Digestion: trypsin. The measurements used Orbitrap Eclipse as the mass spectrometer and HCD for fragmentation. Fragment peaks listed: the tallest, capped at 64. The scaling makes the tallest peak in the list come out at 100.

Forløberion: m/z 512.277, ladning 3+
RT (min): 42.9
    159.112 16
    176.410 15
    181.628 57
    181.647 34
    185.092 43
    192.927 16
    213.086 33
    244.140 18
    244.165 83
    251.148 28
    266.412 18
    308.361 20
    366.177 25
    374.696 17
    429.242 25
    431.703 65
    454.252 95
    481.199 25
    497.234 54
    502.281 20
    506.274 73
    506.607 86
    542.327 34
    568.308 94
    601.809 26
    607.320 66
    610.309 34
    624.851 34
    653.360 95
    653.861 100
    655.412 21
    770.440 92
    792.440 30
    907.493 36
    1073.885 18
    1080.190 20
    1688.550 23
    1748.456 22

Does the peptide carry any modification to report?
No reportable modification.

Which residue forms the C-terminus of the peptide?
K = lysine.

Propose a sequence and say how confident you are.
QTGLDLHDIINAPK [confident, 99%]

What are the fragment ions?
213.086 is b2-17, 244.165 is y2, 251.148 is internal-LH, 366.177 is internal-DLH, 429.242 is y4, 431.703 is b8-18^2, 454.252 is y8^2, 497.234 is b5-18, 502.281 is y9-17^2, 506.274 is precursor-18^3, 506.607 is precursor-17^3, 542.327 is y5, 568.308 is y10^2, 601.809 is b11-18^2, 624.851 is y11^2, 653.360 is y12^2, 653.861 is y12^2+i, 655.412 is y6, 770.440 is y7, 907.493 is y8

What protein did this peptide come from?
TATA-binding protein-associated factor MOT1 (MOT1, P32333), residues 1597 to 1610.

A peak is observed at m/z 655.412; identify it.
At m/z 655.412: y6, corresponding to the last 6 residues (IINAPK), charge 1+.

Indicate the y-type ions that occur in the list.
y2, y4, y5, y6, y7, y8, y10, y11 and y12.